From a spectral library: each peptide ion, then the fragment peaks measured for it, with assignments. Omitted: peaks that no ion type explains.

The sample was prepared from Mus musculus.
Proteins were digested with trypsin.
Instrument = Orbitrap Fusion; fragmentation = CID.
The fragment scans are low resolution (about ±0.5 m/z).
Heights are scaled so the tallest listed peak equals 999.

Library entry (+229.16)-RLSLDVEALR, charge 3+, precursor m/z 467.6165
175.2	102	y1
342.3	24	y3-NH3
359.3	270	y3
399.0	25	b5-H2O^2
407.8	999	b5^2
457.4	114	b6^2
461.7	256	precursor-H2O^3
488.4	158	y4
489.3	15	y4 isotope
521.9	409	b7^2
557.4	423	b8^2
569.4	97	b3-NH3 or y5-H2O
587.4	455	y5
588.4	47	y5 isotope
614.0	191	b9^2
682.5	27	b4-NH3
684.5	24	y6-H2O
702.5	87	y6
797.5	91	y7-H2O or b5-NH3
Probability correct: 99%

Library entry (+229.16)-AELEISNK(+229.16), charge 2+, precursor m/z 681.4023
273.4	90	a1
301.3	185	b1
376.3	422	y1
377.3	128	y1 isotope
402.4	123	a2
430.3	691	b2
490.4	262	y2
543.4	396	b3
559.4	311	y3-H2O
577.5	999	y3
690.6	488	y4
691.5	106	y4 isotope
757.5	87	a5
785.6	598	b5
786.7	74	b5 isotope
819.5	414	y5
872.5	261	b6
873.4	59	b6 isotope
932.7	857	y6
986.7	416	b7
987.6	135	b7 isotope
1043.8	122	y7-H2O
1061.8	303	y7
Probability correct: 99%

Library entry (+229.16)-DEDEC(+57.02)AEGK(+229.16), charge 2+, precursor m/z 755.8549
345.3	157	b1
376.3	56	y1
433.4	557	y2
446.4	67	a2
474.4	125	b2
544.5	24	y3-H2O
562.5	154	y3
589.4	999	b3
590.5	21	b3 isotope
633.5	131	y4
690.4	45	a4
718.4	254	b4
719.4	19	b4 isotope
747.1	527	precursor-H2O^2
776.6	29	y5-NH3
793.5	274	y5
794.5	18	y5 isotope
850.4	42	a5
878.5	120	b5
879.4	11	b5 isotope
904.6	140	y6-H2O
921.5	39	a6
922.5	805	y6
923.5	83	y6 isotope
949.5	139	b6
1019.6	58	y7-H2O
1037.7	207	y7
1038.6	30	y7 isotope
1050.5	70	a7
1060.6	15	b7-H2O
1078.6	521	b7
1079.6	29	b7 isotope
1135.7	53	b8
1148.7	45	y8-H2O
1166.7	191	y8
1167.6	16	y8 isotope
Probability correct: 99%

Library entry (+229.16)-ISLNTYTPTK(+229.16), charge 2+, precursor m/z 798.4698
315.3	38	a1
343.2	122	b1
376.3	107	y1
377.3	34	y1 isotope
430.5	118	b2
477.4	44	y2
515.5	51	a3
543.4	119	b3
574.4	364	y3
657.4	83	b4
675.5	230	y4
758.5	145	b5
759.5	29	b5 isotope
789.8	999	precursor-H2O^2
838.6	210	y5
903.6	62	b6-H2O
921.6	109	b6
922.5	53	b6 isotope
939.7	115	y6
1022.7	312	b7
1053.7	232	y7
1166.7	32	y8
1220.7	52	b9
1253.9	264	y9
Probability correct: 99%